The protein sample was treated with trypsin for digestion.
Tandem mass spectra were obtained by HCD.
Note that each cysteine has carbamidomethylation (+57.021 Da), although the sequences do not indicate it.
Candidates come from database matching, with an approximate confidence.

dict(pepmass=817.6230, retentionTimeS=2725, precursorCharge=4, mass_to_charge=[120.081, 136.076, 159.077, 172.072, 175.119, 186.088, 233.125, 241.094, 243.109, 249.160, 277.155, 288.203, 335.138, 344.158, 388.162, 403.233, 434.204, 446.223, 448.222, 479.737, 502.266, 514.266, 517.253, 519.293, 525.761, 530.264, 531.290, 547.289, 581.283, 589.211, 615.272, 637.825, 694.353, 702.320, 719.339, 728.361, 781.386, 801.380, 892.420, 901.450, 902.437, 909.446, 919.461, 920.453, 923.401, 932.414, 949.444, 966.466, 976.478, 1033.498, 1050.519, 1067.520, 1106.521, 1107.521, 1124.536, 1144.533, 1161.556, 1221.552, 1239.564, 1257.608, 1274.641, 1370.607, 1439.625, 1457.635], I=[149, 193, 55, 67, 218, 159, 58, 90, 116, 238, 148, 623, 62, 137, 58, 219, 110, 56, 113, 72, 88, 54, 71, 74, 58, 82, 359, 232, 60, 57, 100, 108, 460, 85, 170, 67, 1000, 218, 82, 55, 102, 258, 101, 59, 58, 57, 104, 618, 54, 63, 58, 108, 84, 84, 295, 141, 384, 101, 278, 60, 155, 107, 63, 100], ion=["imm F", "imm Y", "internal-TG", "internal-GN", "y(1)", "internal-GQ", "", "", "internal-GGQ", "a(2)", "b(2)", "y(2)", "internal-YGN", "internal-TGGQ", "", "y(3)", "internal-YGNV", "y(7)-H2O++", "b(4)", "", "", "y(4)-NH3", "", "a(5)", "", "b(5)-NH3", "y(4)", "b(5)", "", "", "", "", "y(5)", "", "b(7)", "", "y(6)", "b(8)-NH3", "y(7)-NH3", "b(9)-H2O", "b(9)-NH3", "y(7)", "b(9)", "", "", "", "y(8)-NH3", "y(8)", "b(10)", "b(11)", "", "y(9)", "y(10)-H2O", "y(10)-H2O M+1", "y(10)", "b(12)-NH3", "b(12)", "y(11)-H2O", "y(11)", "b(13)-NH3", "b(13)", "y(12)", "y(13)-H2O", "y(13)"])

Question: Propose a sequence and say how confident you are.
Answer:
- IYGNVGDVTGGQLMNGSFSMDGTGQSYQDLR 99%